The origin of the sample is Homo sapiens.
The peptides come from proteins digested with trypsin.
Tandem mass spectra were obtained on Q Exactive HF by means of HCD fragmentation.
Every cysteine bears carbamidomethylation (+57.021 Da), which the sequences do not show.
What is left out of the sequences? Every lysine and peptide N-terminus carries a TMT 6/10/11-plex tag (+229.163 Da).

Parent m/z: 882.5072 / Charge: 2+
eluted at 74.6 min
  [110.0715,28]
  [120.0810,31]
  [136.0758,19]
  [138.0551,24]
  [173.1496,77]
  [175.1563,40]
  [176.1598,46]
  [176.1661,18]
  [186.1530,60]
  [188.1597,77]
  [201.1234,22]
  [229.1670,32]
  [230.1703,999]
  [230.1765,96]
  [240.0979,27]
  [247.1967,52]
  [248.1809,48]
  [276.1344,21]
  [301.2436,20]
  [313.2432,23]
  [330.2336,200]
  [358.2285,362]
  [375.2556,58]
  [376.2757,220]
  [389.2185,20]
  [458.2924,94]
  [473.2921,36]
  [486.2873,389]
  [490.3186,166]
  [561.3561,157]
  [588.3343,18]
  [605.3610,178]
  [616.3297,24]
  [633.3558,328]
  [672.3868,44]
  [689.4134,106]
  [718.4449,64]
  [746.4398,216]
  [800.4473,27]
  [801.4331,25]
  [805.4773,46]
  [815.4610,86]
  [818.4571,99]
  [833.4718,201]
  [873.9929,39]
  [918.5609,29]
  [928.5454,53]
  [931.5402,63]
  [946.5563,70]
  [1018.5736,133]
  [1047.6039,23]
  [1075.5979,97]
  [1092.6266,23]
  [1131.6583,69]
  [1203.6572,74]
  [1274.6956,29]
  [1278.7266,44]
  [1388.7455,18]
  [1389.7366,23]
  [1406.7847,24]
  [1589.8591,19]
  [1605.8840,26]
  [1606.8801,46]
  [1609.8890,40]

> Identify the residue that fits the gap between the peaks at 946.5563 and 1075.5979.
A residue mass of 129.0426, that of glutamate (E), matches the observed gap of 129.0416.

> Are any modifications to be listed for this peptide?
Negative.

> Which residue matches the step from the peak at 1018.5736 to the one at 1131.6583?
The interval measures 113.0847 and matches leucine or isoleucine (L/I), residue mass 113.0841.

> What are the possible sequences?
QQFLSLEQANK
Est. probability: 0.99
Also possible: none close

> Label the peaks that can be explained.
{"y1": 376.28, "y2": 490.32, "y3": 561.36, "y4": 689.41, "y5": 818.46, "y6": 931.54, "y7": 1018.57, "y8": 1131.66, "y9": 1278.73, "y10": 1406.78, "b1": 358.23, "b2": 486.29, "b3": 633.36, "b4": 746.44, "b5": 833.47, "b6": 946.56, "b7": 1075.60, "b8": 1203.66, "b9": 1274.70, "b10": 1388.75, "y2-NH3": 473.29, "y4-NH3": 672.39, "y5-H2O": 800.45, "y5-NH3": 801.43, "b3-NH3": 616.33, "b5-H2O": 815.46, "b6-H2O": 928.55, "a1": 330.23, "a2": 458.29, "a3": 605.36, "a4": 718.44, "a5": 805.48, "a6": 918.56, "a7": 1047.60, "precursor-NH3²⁺": 873.99, "int LS": 201.12, "int QF": 276.13, "int QFL": 389.22, "immonium F": 120.08, "intact tag": 230.17}

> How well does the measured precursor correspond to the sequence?
Computed m/z 882.5064, giving +0.9 ppm error.

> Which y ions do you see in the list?
y1, y2, y3, y4, y5, y6, y7, y8, y9 and y10.

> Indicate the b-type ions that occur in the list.
b1, b2, b3, b4, b5, b6, b7, b8, b9 and b10.